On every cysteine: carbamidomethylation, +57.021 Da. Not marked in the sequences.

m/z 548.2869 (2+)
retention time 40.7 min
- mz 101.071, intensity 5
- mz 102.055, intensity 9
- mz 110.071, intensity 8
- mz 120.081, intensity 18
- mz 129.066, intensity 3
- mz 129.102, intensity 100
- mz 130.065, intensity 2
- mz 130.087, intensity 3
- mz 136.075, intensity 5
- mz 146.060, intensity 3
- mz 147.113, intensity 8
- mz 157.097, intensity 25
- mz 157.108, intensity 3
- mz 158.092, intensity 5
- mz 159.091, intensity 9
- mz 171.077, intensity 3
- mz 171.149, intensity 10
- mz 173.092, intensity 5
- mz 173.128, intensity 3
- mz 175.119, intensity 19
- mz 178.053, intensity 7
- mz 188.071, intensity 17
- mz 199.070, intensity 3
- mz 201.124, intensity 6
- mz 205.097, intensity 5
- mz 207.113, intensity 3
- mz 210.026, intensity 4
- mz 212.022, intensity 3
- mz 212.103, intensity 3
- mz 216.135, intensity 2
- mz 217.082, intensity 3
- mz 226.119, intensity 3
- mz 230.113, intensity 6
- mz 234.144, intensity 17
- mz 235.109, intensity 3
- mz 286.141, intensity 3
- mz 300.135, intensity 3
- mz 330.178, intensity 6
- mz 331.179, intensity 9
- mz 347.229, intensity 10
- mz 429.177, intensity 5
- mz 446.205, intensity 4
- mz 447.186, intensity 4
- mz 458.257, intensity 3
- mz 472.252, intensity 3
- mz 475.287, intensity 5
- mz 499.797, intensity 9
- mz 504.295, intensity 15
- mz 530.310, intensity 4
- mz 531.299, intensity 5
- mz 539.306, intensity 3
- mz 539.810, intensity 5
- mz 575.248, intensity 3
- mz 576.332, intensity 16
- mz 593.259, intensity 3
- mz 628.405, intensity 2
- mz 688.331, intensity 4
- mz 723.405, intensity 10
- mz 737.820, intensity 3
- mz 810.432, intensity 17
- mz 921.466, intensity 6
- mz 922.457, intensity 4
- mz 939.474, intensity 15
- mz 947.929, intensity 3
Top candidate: GVESFTQISK
ID confidence: 99%
Modifications: none; Elemental formula: C48H78N12O17; Calculated mass: 1094.5608 Da; Precursor error: -1.4 ppm; Bonds covered: 8 of 9; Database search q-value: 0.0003
Peak annotations:
- mz 101.071, intensity 5, assignment imm(Q)
- mz 102.055, intensity 9, assignment imm(E)
- mz 110.071, intensity 8, assignment ?
- mz 120.081, intensity 18, assignment imm(F)
- mz 129.066, intensity 3, assignment ?
- mz 129.102, intensity 100, assignment a2
- mz 130.065, intensity 2, assignment ?
- mz 130.087, intensity 3, assignment y1-NH3
- mz 136.075, intensity 5, assignment ?
- mz 146.060, intensity 3, assignment ?
- mz 147.113, intensity 8, assignment y1
- mz 157.097, intensity 25, assignment b2
- mz 157.108, intensity 3, assignment ?
- mz 158.092, intensity 5, assignment ?
- mz 159.091, intensity 9, assignment ?
- mz 171.077, intensity 3, assignment ?
- mz 171.149, intensity 10, assignment ?
- mz 173.092, intensity 5, assignment ?
- mz 173.128, intensity 3, assignment int. IS-CO
- mz 175.119, intensity 19, assignment ?
- mz 178.053, intensity 7, assignment ?
- mz 188.071, intensity 17, assignment ?
- mz 199.070, intensity 3, assignment int. ES-H2O
- mz 201.124, intensity 6, assignment int. IS
- mz 205.097, intensity 5, assignment ?
- mz 207.113, intensity 3, assignment int. SF-CO
- mz 210.026, intensity 4, assignment ?
- mz 212.022, intensity 3, assignment ?
- mz 212.103, intensity 3, assignment int. TQ-H2O
- mz 216.135, intensity 2, assignment y2-H2O
- mz 217.082, intensity 3, assignment int. ES
- mz 226.119, intensity 3, assignment ?
- mz 230.113, intensity 6, assignment int. TQ
- mz 234.144, intensity 17, assignment y2
- mz 235.109, intensity 3, assignment int. SF
- mz 286.141, intensity 3, assignment b3
- mz 300.135, intensity 3, assignment ?
- mz 330.178, intensity 6, assignment ?
- mz 331.179, intensity 9, assignment ?
- mz 347.229, intensity 10, assignment y3
- mz 429.177, intensity 5, assignment ?
- mz 446.205, intensity 4, assignment ?
- mz 447.186, intensity 4, assignment ?
- mz 458.257, intensity 3, assignment y4-NH3
- mz 472.252, intensity 3, assignment ?
- mz 475.287, intensity 5, assignment y4
- mz 499.797, intensity 9, assignment ?
- mz 504.295, intensity 15, assignment ?
- mz 530.310, intensity 4, assignment ?
- mz 531.299, intensity 5, assignment ?
- mz 539.306, intensity 3, assignment ?
- mz 539.810, intensity 5, assignment ?
- mz 575.248, intensity 3, assignment ?
- mz 576.332, intensity 16, assignment y5
- mz 593.259, intensity 3, assignment ?
- mz 628.405, intensity 2, assignment ?
- mz 688.331, intensity 4, assignment ?
- mz 723.405, intensity 10, assignment y6
- mz 737.820, intensity 3, assignment ?
- mz 810.432, intensity 17, assignment y7
- mz 921.466, intensity 6, assignment y8-H2O
- mz 922.457, intensity 4, assignment y8-NH3
- mz 939.474, intensity 15, assignment y8
- mz 947.929, intensity 3, assignment ?

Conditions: Organisms in this study: Mus musculus and Rattus norvegicus. Multi-epitope affinity purifications with many antibodies against synaptic proteins, using solubilized mouse brain membranes, were analysed by label-free MS to map trans-synaptic protein networks; IgG and target-knockout APs serve as negative controls. Knockdown of the tetraspanin T178B in cultured neurons tested its role in the Neurexin-T178-PTPR core module. Digested with trypsin.